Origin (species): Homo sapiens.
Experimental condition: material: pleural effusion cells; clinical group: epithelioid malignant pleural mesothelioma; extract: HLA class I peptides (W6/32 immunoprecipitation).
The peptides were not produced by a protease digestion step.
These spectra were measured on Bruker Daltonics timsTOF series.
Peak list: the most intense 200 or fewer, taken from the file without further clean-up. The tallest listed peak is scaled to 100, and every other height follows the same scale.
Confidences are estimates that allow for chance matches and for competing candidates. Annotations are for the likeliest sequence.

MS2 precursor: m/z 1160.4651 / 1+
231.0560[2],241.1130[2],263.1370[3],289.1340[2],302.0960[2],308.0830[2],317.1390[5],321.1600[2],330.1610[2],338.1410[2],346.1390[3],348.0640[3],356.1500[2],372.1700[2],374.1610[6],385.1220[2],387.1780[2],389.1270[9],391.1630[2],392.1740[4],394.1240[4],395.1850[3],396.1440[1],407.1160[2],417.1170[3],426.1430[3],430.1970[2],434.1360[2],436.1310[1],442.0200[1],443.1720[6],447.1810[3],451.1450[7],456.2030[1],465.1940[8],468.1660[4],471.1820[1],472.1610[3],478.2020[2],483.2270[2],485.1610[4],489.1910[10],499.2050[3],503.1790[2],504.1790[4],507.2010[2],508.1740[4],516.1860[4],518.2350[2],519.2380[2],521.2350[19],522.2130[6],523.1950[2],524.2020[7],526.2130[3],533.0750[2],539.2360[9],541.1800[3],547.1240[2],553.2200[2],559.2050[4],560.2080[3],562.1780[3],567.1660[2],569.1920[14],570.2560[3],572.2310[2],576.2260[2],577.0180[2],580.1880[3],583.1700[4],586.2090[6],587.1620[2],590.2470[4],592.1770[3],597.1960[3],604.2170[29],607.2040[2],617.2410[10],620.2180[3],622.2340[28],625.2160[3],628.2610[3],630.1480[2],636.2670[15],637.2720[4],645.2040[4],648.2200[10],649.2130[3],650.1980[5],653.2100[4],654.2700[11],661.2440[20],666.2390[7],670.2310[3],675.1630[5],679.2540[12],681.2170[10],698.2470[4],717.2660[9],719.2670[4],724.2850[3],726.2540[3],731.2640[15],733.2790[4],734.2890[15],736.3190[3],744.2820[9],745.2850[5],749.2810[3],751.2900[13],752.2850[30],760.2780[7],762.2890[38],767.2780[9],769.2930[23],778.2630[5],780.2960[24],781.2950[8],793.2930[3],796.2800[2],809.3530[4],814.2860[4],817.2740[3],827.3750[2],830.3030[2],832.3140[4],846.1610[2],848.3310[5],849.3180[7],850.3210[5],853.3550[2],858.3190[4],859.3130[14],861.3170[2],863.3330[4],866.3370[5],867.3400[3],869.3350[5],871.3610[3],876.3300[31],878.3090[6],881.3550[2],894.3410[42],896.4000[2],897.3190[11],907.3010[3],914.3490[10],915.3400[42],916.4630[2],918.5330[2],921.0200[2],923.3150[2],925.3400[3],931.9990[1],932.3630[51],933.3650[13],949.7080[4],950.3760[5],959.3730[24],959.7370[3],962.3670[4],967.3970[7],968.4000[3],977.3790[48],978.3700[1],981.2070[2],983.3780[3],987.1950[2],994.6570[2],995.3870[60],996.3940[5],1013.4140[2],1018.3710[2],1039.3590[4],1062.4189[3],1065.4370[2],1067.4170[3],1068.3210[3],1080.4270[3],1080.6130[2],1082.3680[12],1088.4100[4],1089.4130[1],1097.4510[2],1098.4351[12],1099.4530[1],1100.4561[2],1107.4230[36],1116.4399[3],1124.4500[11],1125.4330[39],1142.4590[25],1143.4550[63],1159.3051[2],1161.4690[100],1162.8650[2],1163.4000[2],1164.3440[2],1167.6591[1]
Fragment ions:
231.0560 → internal DD
263.1370 → internal VY
317.1390 → internal TNT
374.1610 → internal GTNT
389.1270 → internal DDGT
392.1740 → b3
394.1240 → internal YDD
451.1450 → internal YDDG
507.2010 → b4
521.2350 → y5-H2O
522.2130 → y5-NH3
539.2360 → y5
604.2170 → b5-H2O
622.2340 → b5
636.2670 → y6-H2O
637.2720 → y6-H2O isotope
654.2700 → y6
661.2440 → b6-H2O
679.2540 → b6
751.2900 → y7-H2O
762.2890 → b7-H2O
769.2930 → y7
780.2960 → b7
781.2950 → b7 isotope
866.3370 → a8
867.3400 → a8 isotope
876.3300 → b8-H2O
894.3410 → b8
914.3490 → y8-H2O
915.3400 → y8-NH3
932.3630 → y8
933.3650 → y8 isotope
967.3970 → a9
968.4000 → a9 isotope
977.3790 → b9-H2O
978.3700 → b9-NH3
995.3870 → b9
996.3940 → b9 isotope
1013.4140 → y9-H2O
1142.4590 → parent-H2O
1143.4550 → parent-NH3
Peptide call: EVYDDGTNTF - high, 99%
Mods: none; Calculated monoisotopic mass: 1159.4669 Da; Share of listed intensity explained: 47%; Source protein: Phosphatidylserine synthase 2 (PTDSS2, Q9BVG9); Species: Homo sapiens; Neutral mass: 1159.458 Da; Residues whose order the peaks leave open: E1-V2